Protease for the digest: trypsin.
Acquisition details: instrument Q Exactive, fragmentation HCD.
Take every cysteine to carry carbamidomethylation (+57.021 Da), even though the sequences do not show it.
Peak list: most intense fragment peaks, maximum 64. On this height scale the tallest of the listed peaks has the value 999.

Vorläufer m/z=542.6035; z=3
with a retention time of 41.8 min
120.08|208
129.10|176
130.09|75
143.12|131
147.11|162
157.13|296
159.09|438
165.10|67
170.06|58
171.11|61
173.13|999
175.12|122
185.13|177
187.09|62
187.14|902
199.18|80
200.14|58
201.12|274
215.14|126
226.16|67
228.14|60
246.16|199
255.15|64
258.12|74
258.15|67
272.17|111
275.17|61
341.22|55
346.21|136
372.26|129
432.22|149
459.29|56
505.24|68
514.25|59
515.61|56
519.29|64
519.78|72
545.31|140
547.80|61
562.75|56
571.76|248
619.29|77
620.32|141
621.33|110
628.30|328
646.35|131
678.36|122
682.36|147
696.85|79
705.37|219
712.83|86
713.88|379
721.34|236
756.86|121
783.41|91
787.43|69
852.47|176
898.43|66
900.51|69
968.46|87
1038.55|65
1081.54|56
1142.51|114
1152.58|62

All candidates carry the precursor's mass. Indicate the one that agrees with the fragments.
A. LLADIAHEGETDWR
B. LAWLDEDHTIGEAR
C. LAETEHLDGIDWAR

Choice B (LAWLDEDHTIGEAR). Matched b and y ions by option: 2 for A, 14 for B and 5 for C.

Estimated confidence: 0.99
Fragment ions: a(2) at 157.13; imm. W at 159.09; y(1) at 175.12; b(2) at 185.13; y(2) at 246.16; y(4) at 432.22; y(9)-H2O++ at 505.24; y(9)++ at 514.25; y(5) at 545.31; y(10)-H2O++ at 562.75; y(10)++ at 571.76; y(11)-H2O++ at 619.29; y(11)++ at 628.30; y(6) at 646.35; y(12)-NH3++ at 712.83; y(12)++ at 721.34; y(13)++ at 756.86; y(7) at 783.41; y(8) at 898.43; y(10) at 1142.51
Probably mixed in: SLANFGHLNDVIAQK, charge 3, m/z 542.96; its peaks: y(1) at 147.11; b(2) at 201.12; y(2) at 275.17; y(3) at 346.21; y(4) at 459.29; y(7) at 787.43; y(8) at 900.51